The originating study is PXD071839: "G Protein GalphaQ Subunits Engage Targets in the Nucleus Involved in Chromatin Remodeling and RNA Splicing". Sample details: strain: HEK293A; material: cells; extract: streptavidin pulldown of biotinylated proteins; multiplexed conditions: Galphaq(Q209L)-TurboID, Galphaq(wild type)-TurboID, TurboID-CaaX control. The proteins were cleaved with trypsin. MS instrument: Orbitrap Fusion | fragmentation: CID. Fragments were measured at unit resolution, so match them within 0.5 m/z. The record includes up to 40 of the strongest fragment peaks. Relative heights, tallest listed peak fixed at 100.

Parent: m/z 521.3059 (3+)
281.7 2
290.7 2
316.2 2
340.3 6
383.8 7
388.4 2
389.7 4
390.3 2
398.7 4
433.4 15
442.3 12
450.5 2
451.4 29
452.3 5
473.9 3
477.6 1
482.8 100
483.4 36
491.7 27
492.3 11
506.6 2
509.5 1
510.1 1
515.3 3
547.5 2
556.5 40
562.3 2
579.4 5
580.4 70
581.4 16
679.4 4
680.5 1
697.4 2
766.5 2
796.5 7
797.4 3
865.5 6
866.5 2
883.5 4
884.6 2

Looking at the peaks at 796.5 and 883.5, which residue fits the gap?
gap=87.0; residue=serine (S); residue mass=87.0

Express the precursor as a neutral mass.
That works out to 1560.896 Da: (m/z − 1.00728) × 3.

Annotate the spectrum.
451.4 [y1 +K(+304.21)] | 580.4 [y2 +E] | 290.7 [y2++] | 766.5 [y4 +SV] | 383.8 [y4++] | 697.4 [b4] | 796.5 [b5 +V] | 398.7 [b5++] | 883.5 [b6 +S] | 442.3 [b6++] | 491.7 [b7++ +V] | 556.5 [b8++ +E] | 562.3 [y2-H2O] | 482.8 [b7-H2O++] | 433.4 [y5++ or b6-H2O++] | 452.3 [y1 iso1] | 581.4 [y2 iso1] | 797.4 [b5 iso1] | 884.6 [b6 iso1]

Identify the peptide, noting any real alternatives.
(+304.21)-TGFSVSVEK(+304.21)
Certainty: 99%